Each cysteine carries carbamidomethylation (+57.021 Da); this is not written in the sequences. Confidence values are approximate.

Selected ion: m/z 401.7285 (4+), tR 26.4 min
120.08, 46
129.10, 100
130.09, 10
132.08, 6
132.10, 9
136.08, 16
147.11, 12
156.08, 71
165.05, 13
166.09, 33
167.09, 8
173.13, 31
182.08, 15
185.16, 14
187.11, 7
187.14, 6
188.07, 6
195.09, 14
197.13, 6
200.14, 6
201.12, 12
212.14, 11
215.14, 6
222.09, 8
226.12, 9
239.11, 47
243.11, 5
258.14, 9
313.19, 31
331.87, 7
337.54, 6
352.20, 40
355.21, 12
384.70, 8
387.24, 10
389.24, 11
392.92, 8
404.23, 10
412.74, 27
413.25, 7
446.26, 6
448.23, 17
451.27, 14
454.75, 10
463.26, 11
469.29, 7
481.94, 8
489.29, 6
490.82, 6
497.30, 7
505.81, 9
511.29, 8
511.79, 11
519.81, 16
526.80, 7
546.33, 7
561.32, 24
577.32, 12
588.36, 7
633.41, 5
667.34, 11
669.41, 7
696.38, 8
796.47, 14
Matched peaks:
156.08 → y1
239.11 → b2
313.19 → y8^3+
352.20 → b3
355.21 → y3
404.23 → y7-NH3^2+
412.74 → y7^2+
451.27 → b4
511.79 → b9^2+
526.80 → y9^2+
577.32 → y10^2+
667.34 → b6
696.38 → y6
Best candidate: THIVTDIKNINAKH
Chance of being right: 99%
Formula: C70H118N22O21; Source protein: Protein SDA1 homolog (SDAD1, Q9NVU7); Position in protein: 139-152; Taxon: Homo sapiens; Residues the ladder does not order: T1-H2, I10-N11, A12-K13

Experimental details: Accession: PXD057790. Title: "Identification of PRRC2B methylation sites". Derived from Homo sapiens. Sample conditions: strain: HEK 293T; extract: chymotrypsin digest. The protease here was chymotrypsin. Peptides were fragmented with HCD and the spectra were recorded on Q Exactive.